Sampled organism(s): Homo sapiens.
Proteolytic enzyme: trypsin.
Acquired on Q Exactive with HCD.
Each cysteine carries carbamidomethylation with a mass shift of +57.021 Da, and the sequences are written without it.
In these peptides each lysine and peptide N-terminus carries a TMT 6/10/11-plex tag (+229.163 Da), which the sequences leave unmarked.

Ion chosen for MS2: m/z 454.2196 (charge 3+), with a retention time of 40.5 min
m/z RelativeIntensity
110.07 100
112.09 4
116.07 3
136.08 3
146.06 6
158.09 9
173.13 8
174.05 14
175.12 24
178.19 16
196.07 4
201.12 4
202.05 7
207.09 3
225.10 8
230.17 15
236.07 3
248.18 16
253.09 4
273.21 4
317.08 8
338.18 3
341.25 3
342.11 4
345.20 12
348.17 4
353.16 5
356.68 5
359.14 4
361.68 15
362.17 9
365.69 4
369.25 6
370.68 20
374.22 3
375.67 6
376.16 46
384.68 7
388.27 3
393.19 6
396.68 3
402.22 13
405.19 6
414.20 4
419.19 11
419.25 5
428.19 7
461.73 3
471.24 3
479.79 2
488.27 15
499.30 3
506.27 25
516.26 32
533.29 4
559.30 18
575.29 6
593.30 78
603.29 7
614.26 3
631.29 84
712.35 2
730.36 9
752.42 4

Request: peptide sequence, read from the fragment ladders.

The precursor m/z of 454.2196 at charge 3+ translates to a neutral mass of 1359.637 Da.

Here is the y series, read from the C-terminus and starting from water plus a proton (19.018):
y1 175.12: +156.10 = R
y(n) 393.19: +218.07 = a mass that would fit A + M(+15.99), or M + S
y(n) 506.27: +113.08 = L/I
y(n) 593.30: +87.03 = S
y(n) 730.36: +137.06 = H
What is left from the last y ion to MH+: 630.28 = a gap, left open

Stepping through the b ions from the N-terminus, beginning from a proton (1.007):
b1 345.20: +344.19 = D with the terminal +229.16
b2 402.22: +57.02 = G
b3 516.26: +114.04 = N
b4 631.29: +115.03 = D

Partial sequence: DGNDHSL[218.07 Da]R. Any L could be I.

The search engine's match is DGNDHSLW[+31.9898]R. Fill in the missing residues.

W[+31.9898] weighs 218.069, for the gap of 218.07.
Its calculated mass is 1359.637 Da, and the precursor gives 1359.637.

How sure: 0.90
Labelled peaks:
imm. H	110.07
imm. R-NH3	112.09
y1-NH3	158.09
internal SL-CO	173.13
y1	175.12
internal SL	201.12
internal HS-H2O	207.09
internal HS	225.10
intact tag	230.17
internal DH	253.09
internal HSL	338.18
b1	345.20
y5-H2O^2	356.68
y5^2	365.69
a2	374.22
b5-H2O^2	375.67
y2-NH3	376.16
b5^2	384.68
y2	393.19
b2	402.22
y6-H2O^2	414.20
b6-H2O^2	419.19
b6^2	428.19
a3	488.27
y3	506.27
b3	516.26
y4-H2O	575.29
y4	593.30
b4-NH3	614.26
b4	631.29
y5-H2O	712.35
y5	730.36